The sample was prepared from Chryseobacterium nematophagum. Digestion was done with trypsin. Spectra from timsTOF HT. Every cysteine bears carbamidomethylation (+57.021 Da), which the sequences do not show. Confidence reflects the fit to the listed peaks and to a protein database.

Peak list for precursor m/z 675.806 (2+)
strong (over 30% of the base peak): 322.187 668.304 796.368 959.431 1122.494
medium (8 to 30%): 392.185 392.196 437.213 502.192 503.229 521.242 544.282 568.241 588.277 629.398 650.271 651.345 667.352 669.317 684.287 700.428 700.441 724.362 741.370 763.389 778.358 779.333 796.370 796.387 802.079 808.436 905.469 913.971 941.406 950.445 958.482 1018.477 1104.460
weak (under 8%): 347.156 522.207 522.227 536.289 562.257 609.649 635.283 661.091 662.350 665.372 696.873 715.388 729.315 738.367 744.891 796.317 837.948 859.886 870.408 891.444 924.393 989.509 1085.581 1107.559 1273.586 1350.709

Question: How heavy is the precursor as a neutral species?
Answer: By the relation M = (m/z − 1.00728) × 2, M is 1349.597 Da.

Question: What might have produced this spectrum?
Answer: DLYYQFENMK
Conf.: 0.99

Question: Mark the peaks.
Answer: 392.19 is b3; 392.20 is y3; 503.23 is y4-H2O; 521.24 is y4; 522.21 is int(FENM); 568.24 is int(YQFE); 668.30 is y5; 778.36 is y6-H2O; 779.33 is y6-NH3; 796.37 is y6; 941.41 is b7-H2O; 959.43 is b7; 1104.46 is y8-H2O; 1122.49 is y8

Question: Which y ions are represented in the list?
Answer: y3, y4, y5, y6 and y8.

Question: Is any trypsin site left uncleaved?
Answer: None.